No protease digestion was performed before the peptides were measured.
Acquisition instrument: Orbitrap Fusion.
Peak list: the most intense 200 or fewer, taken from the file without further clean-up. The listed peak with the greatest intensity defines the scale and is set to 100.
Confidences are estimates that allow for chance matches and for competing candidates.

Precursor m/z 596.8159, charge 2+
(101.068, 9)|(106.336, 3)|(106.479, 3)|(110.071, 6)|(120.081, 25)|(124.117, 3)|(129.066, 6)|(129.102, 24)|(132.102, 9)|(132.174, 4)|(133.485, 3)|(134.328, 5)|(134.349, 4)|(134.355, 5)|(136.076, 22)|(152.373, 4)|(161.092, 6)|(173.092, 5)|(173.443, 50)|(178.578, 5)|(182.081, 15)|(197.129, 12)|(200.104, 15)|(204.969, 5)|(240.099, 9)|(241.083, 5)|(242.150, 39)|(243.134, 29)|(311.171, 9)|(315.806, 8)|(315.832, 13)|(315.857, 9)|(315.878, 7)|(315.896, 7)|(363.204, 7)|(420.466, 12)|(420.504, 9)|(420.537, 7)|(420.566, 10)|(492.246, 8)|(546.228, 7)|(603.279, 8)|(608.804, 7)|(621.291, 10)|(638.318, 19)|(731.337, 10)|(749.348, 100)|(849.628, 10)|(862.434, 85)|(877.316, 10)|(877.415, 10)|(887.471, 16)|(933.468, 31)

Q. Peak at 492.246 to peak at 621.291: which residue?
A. The gap equals 129.045 and corresponds to glutamate (E), which has a residue mass of 129.043.

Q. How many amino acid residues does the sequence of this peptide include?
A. Residue count: 10.

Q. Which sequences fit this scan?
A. KAYEEQLAQL (confidence 0.99)

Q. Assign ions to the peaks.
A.
132.102 → y(1)
363.204 → b(3)
492.246 → b(4)
621.291 → b(5)
749.348 → b(6)
862.434 → b(7)
933.468 → b(8)
242.150 → y(2)-H2O
243.134 → y(2)-NH3
603.279 → b(5)-H2O
731.337 → b(6)-H2O
200.104 → internal AQ
136.076 → immonium Y

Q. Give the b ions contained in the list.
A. b3, b4, b5, b6, b7 and b8.